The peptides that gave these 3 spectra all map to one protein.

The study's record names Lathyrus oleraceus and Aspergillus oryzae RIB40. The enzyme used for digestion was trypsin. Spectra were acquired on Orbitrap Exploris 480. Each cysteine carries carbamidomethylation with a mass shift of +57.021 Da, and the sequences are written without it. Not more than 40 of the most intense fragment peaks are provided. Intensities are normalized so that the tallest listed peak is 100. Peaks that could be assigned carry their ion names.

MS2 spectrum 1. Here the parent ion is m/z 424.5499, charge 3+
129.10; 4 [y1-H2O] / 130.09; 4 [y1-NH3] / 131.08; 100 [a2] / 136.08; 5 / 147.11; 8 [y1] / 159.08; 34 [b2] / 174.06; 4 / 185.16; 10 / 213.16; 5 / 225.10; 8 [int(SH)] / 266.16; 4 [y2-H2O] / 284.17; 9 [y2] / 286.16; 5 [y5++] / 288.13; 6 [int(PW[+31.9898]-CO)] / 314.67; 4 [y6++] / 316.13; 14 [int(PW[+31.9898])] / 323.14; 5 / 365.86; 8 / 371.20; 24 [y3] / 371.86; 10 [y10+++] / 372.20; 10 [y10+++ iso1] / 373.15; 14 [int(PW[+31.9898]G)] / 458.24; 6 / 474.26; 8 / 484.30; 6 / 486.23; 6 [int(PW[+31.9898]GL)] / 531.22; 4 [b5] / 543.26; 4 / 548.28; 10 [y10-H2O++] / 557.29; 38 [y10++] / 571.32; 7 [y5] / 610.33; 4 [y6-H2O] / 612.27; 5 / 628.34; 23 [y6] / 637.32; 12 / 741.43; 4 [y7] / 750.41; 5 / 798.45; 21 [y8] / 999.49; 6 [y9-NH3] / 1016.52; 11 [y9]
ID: SAPW[+31.9898]GLGSISHK, 0.90

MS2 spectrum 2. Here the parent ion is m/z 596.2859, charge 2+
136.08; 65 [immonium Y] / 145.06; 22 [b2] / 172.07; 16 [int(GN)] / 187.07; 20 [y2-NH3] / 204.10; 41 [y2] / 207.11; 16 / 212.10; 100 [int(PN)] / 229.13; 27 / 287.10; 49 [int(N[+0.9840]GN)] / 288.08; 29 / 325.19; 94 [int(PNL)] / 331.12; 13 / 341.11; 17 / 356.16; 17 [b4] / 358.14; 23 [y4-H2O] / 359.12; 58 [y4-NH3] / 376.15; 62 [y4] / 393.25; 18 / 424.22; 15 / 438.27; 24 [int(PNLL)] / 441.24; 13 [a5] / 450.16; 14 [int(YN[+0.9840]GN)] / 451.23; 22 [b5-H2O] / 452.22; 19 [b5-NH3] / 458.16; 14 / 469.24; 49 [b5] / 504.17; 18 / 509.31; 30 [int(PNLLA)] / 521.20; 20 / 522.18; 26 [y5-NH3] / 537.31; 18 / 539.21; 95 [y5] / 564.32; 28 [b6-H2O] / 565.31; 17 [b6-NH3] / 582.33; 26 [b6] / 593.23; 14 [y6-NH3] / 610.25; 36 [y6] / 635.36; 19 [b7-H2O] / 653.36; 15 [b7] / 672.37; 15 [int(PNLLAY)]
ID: GSPNLLAYN[+0.9840]GNA, 0.90

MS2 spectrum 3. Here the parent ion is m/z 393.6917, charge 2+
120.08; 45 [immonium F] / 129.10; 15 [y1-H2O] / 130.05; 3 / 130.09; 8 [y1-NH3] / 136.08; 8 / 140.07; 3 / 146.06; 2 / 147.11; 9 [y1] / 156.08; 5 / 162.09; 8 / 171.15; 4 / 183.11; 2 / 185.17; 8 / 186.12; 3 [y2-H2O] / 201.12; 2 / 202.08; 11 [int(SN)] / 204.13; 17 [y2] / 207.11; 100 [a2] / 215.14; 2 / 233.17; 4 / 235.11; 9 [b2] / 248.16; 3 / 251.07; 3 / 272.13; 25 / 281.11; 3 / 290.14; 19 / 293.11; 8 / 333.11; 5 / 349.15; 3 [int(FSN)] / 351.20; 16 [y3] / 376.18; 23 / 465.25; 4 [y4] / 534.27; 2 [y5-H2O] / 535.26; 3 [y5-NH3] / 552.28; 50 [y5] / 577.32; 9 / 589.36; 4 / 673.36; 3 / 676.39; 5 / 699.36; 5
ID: SFSNFGK, 0.99

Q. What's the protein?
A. Alkaline protease 1 (alp1, P12547, Aspergillus oryzae).

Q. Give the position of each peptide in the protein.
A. SAPWGLGSISHK (128-139), SFSNFGK (314-320), GSPNLLAYNGNA (392-403).

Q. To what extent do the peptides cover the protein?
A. Together they cover 31 out of 403 residues (8%).